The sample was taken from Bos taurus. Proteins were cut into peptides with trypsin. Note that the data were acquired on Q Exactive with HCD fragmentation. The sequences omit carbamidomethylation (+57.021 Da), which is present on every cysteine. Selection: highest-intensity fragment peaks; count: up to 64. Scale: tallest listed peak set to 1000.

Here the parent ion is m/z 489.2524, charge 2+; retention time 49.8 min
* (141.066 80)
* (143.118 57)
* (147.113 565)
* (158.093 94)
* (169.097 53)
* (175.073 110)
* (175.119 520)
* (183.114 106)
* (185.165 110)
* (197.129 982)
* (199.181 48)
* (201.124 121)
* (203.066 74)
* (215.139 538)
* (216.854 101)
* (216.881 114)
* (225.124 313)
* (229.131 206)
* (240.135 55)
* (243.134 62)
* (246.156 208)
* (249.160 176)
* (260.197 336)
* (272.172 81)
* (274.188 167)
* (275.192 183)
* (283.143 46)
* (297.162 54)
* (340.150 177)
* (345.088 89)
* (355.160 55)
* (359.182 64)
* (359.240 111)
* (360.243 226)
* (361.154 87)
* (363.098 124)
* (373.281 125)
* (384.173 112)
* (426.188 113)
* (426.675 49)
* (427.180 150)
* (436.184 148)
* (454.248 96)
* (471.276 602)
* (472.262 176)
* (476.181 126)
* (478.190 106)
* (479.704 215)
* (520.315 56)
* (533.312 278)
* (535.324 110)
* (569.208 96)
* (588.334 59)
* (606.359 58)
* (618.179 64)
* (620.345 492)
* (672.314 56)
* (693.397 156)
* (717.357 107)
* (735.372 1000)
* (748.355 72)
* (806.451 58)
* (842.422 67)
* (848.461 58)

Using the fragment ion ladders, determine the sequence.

The precursor at m/z 489.2524 with charge 2+ has a neutral mass of 976.490 Da.

In the y series, reading runs from the C-terminus and begins at water plus a proton (19.018):
y1 147.113: +128.095 = K
y2 260.197: +113.084 = L/I
y3 373.281: +113.084 = L/I
y4 533.312: +160.031 = C(+57.02)
y5 620.345: +87.033 = S
y6 735.372: +115.027 = D
y7 848.461: +113.089 = L/I
From the last y ion to the whole peptide (MH+): 129.04 = E

Result: ELDSCLLK, 976.490 Da (calculated). The ladders do not distinguish L from I.

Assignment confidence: firm
Peak annotations:
735.37: y6
147.11: y1
215.14: a2
620.35: y5
260.20: y2
225.12: b2-H2O
533.31: y4
340.15: b3-H2O
427.18: b4-H2O
476.18: LDSC internal
373.28: y3
363.10: DSC internal
717.36: y6-H2O
345.09: DSC-H2O internal
361.15: SCL internal
359.18: y6-H2O^2+
243.13: b2
848.46: y7